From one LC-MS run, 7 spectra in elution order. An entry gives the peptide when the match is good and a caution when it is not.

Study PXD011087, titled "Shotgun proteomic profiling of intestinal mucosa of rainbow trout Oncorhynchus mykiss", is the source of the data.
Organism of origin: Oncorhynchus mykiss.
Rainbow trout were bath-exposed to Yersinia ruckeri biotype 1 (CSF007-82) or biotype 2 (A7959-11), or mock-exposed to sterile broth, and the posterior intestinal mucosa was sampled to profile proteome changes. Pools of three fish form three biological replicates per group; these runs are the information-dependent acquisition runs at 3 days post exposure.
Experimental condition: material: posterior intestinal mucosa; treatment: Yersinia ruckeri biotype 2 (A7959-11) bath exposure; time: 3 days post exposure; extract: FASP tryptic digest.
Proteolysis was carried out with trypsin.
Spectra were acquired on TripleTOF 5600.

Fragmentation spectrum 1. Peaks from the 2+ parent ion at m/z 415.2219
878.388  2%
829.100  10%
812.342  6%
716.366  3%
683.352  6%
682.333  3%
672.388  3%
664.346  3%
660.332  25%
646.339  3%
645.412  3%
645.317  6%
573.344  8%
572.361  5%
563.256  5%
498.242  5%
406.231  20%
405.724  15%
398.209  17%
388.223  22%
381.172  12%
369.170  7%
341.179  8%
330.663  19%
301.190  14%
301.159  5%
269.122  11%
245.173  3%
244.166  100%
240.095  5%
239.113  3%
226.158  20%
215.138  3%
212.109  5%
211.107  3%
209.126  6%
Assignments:
y2 +PK	244.17
y3 +G	301.19
y6 +ESQ	645.32
y7 +A	716.37
Rank 1: IAESQGPK, 0.30; LAESQGPK, 0.30
I/L variants: identical fragment masses.

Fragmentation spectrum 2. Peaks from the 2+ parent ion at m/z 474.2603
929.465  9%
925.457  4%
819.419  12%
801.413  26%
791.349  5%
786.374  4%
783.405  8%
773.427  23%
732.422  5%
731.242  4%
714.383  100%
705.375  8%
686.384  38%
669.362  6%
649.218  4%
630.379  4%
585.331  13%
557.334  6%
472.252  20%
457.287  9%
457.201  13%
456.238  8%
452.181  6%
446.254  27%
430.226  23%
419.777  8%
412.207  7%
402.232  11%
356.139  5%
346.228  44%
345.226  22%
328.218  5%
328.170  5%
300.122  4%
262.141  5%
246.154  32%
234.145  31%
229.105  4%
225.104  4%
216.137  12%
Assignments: -
Rank 1: none found

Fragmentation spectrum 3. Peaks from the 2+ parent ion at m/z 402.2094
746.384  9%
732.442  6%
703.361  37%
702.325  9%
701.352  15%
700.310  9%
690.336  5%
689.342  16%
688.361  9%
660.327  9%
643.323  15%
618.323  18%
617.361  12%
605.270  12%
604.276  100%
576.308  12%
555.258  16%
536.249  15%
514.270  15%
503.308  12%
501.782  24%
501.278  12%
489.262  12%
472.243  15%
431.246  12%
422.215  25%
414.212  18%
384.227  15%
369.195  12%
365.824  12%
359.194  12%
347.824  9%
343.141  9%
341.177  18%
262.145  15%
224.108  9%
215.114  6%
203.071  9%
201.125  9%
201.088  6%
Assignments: -
Rank 1: no peptide assigned

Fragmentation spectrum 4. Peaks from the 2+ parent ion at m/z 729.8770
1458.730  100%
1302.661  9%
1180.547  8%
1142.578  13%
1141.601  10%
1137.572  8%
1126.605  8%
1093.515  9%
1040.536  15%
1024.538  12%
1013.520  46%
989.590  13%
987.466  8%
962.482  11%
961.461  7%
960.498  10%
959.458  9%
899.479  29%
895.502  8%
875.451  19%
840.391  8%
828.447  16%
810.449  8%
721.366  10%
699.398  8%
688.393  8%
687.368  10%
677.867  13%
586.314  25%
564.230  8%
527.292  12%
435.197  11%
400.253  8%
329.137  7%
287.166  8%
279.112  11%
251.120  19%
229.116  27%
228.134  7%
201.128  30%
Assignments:
y7	895.50
y8 +E	1024.54
y10 +YD	1302.66
b3 +RYD	435.20
b6 +EYI	840.39
b7 +F	987.47
b9-NH3	1180.55
a7	959.46
parent-NH3++	721.37
parent	1458.73
Rank 1: RYDEYIFPISR, 0.70

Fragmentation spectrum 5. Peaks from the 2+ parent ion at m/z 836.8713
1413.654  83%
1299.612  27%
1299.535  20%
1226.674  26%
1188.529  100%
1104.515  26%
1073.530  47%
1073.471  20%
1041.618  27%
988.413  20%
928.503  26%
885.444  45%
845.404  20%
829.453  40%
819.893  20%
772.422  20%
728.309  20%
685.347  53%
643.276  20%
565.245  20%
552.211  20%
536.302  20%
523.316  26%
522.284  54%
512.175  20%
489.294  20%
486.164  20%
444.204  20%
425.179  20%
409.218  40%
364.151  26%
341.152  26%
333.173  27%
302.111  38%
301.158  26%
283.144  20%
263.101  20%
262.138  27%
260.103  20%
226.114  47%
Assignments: -
Rank 1: unknown

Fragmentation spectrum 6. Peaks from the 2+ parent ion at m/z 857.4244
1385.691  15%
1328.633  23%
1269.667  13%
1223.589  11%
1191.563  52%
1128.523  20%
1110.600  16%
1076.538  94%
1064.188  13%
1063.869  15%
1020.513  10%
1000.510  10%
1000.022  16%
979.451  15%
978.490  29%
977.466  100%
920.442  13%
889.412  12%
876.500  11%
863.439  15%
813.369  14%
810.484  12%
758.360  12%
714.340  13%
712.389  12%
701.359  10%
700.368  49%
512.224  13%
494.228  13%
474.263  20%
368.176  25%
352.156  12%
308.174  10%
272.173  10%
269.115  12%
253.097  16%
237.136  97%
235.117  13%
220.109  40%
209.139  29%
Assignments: -
Rank 1: unknown

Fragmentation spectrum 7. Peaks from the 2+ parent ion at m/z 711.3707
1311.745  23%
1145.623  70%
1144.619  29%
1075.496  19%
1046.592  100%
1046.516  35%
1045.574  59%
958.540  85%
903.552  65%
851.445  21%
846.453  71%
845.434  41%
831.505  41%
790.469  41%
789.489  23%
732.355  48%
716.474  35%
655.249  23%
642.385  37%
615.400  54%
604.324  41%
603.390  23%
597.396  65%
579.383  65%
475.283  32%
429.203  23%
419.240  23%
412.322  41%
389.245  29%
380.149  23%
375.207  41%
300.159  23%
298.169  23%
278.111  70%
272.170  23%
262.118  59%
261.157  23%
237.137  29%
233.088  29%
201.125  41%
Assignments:
y5	732.36
y6 +L	845.43
y7 +L	958.54
y8 +S	1045.57
y9 +V	1144.62
b2 +YN	278.11
Rank 1: YNVSLLEEWLR, 0.80